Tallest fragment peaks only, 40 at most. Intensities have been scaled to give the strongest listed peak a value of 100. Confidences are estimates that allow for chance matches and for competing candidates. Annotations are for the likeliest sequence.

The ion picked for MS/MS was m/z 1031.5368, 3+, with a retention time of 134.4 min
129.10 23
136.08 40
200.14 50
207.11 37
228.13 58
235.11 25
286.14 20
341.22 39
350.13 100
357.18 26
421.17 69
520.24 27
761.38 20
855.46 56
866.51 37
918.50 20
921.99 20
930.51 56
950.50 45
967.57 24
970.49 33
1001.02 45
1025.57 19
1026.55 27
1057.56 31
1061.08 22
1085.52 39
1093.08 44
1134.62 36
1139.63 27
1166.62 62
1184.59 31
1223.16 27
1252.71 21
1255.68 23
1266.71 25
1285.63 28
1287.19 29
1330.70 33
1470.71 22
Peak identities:
m/z 930.51: y8
m/z 1330.70: y12
m/z 921.99: y17++
m/z 950.50: y18++ +G
m/z 1001.02: y19++ +T
m/z 1057.56: y20++ +L
m/z 1093.08: y21++ +A
m/z 1166.62: y22++ +F
m/z 1223.16: y23++ +L
m/z 1287.19: y24++ +Q
m/z 235.11: b2 +AY
m/z 350.13: b3 +D
m/z 421.17: b4 +A
m/z 520.24: b5 +V
m/z 761.38: b7 +QL
m/z 866.51: y8-CH4SO
m/z 1266.71: y12-CH4SO
m/z 918.50: y18-CH4SO++
m/z 1061.08: y21-CH4SO++
m/z 1134.62: y22-CH4SO++
m/z 207.11: a2
m/z 200.14: internal VQ-CO
m/z 228.13: internal VQ
m/z 286.14: internal DAV
m/z 341.22: internal VQL
m/z 136.08: Imm-Y
Interpretation: AYDAVQLFALTGPAESKGEITPELLGVM[+15.9949]R (confidence 90%)
Formula: C138H222N34O44S | Precursor mass error: -0.5 ppm | Share of listed intensity explained: 72% | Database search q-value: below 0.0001 | Source protein: Guanine nucleotide-binding protein G(z) subunit alpha (Gnaz, O70443) | Protein positions: 101-129 | Order not shown by the fragments: A1-Y2, P13-K17, G18-T21, P22-R29

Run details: The sample analysed here came from Mus musculus. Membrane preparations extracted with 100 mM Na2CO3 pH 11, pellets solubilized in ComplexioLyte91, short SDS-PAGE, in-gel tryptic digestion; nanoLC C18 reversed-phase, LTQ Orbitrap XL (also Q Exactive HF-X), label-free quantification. Conditions of this sample: genotype: wild type; material: forebrain; extract: integral membrane fraction (carbonate-extracted); time: adult. The proteins had been digested by trypsin.